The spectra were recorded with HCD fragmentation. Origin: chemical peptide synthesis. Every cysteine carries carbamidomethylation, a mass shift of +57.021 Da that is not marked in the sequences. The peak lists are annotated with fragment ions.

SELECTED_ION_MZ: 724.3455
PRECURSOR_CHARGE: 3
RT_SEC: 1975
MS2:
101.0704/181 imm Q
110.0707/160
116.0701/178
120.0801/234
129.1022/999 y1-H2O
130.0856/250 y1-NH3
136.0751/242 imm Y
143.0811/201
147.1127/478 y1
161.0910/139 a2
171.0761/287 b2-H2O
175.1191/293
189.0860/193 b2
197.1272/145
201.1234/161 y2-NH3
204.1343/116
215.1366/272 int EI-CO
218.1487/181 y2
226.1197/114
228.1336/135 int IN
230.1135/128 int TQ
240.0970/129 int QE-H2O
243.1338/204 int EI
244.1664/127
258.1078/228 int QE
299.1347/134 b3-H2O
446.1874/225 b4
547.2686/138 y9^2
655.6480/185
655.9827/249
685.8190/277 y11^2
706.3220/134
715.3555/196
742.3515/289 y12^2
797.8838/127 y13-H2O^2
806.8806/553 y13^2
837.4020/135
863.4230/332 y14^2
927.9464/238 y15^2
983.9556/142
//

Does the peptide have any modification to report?
No, none to report.

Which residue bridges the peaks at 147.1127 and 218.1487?
The peaks are 71.0360 apart, matching alanine (A) with residue mass 71.0371.

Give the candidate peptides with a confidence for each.
1) STQEIEINYTRICANCAK (confidence 0.99)

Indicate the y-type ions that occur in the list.
y1, y2, y9, y11, y12, y13, y14 and y15.